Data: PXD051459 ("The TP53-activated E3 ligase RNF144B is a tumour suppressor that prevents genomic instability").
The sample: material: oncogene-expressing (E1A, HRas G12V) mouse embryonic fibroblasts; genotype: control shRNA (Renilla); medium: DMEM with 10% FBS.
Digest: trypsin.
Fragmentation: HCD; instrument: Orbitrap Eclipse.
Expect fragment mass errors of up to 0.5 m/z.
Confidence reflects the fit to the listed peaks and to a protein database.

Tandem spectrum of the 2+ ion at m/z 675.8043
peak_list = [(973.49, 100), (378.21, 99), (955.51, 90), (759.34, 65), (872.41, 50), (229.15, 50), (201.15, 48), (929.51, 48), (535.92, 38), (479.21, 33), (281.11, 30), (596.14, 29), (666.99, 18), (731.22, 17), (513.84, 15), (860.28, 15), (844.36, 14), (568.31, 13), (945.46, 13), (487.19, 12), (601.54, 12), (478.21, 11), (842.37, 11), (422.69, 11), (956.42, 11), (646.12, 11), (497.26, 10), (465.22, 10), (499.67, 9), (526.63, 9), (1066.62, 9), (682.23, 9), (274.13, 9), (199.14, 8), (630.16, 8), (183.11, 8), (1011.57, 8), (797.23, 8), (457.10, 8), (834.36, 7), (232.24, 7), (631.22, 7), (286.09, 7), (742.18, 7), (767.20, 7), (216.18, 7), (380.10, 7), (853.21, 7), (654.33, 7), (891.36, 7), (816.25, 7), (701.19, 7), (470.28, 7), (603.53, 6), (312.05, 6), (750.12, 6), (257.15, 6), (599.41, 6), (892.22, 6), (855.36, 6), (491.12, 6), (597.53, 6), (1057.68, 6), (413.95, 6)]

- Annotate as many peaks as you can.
  y2 = 281.11 | y3 = 378.21 | y4 = 479.21 | b2 = 274.13 | b5 = 596.14 | b6 = 759.34 | b7 = 872.41 | b8 = 973.49 | b8++ = 487.19 | b9++ = 535.92 | b2-NH3 = 257.15 | b7-NH3 = 855.36 | b8-H2O = 955.51 | a5 = 568.31 | a8 = 945.46 | precursor-H2O++ = 666.99

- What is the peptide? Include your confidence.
  IC(cam)ANHYITPMM
Match probability: 99%

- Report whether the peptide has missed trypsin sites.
  Zero.

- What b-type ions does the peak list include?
  b2, b5, b6, b7, b8 and b9.

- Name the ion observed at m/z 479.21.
  Peak m/z 479.21 -> y4: the last 4 residues (TPMM), charge 1+.

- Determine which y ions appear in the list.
  y2, y3 and y4.